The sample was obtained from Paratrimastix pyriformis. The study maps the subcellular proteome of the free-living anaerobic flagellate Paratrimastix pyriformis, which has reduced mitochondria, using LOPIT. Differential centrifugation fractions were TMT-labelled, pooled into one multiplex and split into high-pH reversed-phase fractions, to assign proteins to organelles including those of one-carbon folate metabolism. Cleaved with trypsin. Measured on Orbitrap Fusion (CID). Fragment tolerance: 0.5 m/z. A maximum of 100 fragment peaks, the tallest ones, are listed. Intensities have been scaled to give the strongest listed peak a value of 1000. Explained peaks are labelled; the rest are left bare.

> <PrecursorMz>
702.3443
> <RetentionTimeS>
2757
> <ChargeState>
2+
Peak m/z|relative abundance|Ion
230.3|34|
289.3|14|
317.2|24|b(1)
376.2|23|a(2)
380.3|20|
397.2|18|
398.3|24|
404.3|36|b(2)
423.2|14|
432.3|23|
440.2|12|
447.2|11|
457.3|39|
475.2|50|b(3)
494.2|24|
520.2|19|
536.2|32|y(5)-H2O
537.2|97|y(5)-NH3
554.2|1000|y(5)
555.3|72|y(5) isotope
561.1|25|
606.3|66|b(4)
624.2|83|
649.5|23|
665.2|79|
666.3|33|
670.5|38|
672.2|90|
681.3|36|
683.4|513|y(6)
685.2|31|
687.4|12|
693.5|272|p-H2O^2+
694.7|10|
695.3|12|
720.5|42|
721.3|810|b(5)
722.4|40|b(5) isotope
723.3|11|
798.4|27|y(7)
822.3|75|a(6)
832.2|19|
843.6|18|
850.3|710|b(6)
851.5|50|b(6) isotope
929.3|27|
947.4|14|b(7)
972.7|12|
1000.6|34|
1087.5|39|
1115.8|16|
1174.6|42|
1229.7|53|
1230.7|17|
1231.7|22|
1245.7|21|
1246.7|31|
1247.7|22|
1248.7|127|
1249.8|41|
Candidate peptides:
1. [+229.1629]-SSAMDEPPANR (near certain)
PTMs: a TMT 6/10/11-plex tag on the N-terminus
Formula: C54[13C]4H95N16[15N]O21S
Precursor mass error: +1.9 ppm
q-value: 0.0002
From protein: Actin-binding protein F (PAPYR_115, A0ABQ8UXR4)
Position in protein: 1493-1503
Protein's organism: Paratrimastix pyriformis
Measured neutral mass: 1402.674 Da
Order not shown by the fragments: P8-R11